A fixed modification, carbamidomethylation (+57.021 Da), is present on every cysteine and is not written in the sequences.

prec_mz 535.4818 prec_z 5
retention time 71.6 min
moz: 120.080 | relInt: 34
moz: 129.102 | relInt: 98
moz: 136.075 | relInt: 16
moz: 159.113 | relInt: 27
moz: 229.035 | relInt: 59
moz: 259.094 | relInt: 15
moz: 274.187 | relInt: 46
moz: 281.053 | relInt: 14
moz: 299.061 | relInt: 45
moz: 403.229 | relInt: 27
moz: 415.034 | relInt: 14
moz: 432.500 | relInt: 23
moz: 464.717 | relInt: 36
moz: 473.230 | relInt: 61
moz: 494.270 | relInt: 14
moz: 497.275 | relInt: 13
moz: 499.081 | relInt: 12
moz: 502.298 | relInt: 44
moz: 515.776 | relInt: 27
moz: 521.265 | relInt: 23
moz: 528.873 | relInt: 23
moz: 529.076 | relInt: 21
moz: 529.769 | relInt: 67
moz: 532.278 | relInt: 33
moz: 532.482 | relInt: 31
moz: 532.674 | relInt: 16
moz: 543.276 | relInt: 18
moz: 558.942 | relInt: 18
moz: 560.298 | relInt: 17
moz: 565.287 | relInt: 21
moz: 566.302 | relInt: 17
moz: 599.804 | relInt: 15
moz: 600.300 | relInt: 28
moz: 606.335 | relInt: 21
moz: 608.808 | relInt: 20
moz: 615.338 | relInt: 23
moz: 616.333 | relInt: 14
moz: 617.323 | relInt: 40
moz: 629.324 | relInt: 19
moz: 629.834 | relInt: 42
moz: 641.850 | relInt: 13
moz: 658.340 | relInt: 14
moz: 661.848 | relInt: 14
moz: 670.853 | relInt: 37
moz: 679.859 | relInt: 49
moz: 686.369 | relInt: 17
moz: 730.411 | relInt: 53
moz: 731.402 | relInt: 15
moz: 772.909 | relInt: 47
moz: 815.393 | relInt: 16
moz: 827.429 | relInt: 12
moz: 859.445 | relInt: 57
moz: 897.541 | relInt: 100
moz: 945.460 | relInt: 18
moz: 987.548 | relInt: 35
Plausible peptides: {"KDRMVNSNLASVEELKEIDVEVR": "99%"}
Modifications: none
Mass error: -2.9 ppm
Backbone bonds with an ion: 13 of 22
Protein's organism: Homo sapiens
Precursor neutral mass: 2672.373 Da
Marked peaks:
  274.187 y2
  403.229 y3
  502.298 y4
  617.323 y5
  730.411 y6
  859.445 y7
  987.548 y8
  494.270 y8²⁺
  615.338 y10²⁺
  679.859 y11²⁺
  772.909 y13²⁺
  945.460 b8
  473.230 b8²⁺
  529.769 b9²⁺
  565.287 b10²⁺
  608.808 b11²⁺
  658.340 b12²⁺
  686.369 b18³⁺
  600.300 y5-NH3
  606.335 y10-H2O²⁺
  670.853 y11-H2O²⁺
  464.717 b8-NH3²⁺
  521.265 b9-NH3²⁺
  599.804 b11-H2O²⁺

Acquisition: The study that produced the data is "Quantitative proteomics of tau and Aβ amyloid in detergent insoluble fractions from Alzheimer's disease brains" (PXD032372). organism=Homo sapiens. Sample details: material: frontal cortex; clinical group: Alzheimer's disease. Proteolytic enzyme: Lys-N. Fragmentation by HCD; spectra measured on Orbitrap Eclipse.